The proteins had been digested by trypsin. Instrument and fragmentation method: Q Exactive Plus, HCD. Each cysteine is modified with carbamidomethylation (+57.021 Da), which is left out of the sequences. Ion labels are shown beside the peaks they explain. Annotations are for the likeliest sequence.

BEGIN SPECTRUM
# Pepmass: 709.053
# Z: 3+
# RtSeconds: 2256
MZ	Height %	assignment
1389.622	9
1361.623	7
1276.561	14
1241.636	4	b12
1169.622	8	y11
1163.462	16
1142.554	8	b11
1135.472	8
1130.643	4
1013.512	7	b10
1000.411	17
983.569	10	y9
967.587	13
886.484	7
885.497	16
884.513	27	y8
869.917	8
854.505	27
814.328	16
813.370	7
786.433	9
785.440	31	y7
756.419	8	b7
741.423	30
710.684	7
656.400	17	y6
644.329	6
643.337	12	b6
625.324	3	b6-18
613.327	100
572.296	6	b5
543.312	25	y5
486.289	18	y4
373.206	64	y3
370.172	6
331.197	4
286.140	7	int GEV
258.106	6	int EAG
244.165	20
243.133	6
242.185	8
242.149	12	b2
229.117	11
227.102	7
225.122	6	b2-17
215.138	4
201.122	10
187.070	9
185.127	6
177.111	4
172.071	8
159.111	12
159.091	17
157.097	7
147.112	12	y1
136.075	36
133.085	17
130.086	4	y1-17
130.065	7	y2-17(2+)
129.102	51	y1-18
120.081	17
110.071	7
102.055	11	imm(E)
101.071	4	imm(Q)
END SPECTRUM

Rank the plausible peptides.
LQTTQALEAGEVVEIGLPEK
Conf.: confident

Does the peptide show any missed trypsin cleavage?
The peptide contains none.

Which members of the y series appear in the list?
y1, y3, y4, y5, y6, y7, y8, y9 and y11.

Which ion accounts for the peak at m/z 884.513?
The peak at m/z 884.513 is y8: the last 8 residues (VEIGLPEK), charge 1+.